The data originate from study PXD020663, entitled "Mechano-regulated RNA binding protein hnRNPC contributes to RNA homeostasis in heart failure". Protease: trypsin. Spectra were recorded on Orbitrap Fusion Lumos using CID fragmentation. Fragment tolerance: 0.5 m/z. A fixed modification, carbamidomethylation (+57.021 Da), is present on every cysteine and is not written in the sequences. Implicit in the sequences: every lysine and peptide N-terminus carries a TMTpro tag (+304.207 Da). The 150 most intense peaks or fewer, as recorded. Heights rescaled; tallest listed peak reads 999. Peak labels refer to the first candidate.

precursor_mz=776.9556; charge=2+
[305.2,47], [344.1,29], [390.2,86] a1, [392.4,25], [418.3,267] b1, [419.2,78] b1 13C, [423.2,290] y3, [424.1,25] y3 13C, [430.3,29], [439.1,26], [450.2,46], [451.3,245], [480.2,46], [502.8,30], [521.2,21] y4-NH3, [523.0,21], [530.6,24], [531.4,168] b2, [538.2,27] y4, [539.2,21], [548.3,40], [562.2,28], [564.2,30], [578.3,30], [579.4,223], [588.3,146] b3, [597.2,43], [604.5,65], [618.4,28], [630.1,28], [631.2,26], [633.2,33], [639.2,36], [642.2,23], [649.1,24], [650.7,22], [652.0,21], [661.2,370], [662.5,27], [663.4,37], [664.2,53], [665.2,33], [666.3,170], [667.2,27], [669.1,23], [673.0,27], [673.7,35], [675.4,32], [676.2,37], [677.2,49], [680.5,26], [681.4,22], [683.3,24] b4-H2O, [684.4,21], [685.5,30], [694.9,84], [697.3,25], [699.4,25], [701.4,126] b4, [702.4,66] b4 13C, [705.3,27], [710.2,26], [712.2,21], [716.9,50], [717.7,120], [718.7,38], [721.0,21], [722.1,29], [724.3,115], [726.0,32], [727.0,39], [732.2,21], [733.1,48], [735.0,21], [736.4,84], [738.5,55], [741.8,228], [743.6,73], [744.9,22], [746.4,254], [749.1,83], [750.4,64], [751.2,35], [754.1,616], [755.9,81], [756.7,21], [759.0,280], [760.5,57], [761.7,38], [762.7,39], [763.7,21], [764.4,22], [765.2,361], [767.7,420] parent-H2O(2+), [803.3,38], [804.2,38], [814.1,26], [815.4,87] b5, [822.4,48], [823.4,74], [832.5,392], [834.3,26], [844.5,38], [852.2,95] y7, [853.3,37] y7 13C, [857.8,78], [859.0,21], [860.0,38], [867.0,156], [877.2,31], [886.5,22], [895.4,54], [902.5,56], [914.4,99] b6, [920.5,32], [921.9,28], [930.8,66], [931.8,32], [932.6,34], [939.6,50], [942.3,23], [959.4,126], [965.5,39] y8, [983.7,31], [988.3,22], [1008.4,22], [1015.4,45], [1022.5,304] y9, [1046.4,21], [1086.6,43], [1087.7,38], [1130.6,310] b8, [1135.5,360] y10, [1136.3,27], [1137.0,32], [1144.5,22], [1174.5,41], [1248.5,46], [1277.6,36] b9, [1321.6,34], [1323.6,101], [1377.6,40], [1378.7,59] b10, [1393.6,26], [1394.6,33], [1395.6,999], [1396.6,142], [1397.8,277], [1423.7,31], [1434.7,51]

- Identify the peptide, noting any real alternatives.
  LLGINVTDFTR
Probability correct: 99%
Runners-up: none close

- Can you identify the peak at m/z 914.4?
  At m/z 914.4 the ion is b6, which denotes the first 6 residues (LLGINV), charge 1+.

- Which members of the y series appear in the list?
  y3, y4, y7, y8, y9 and y10.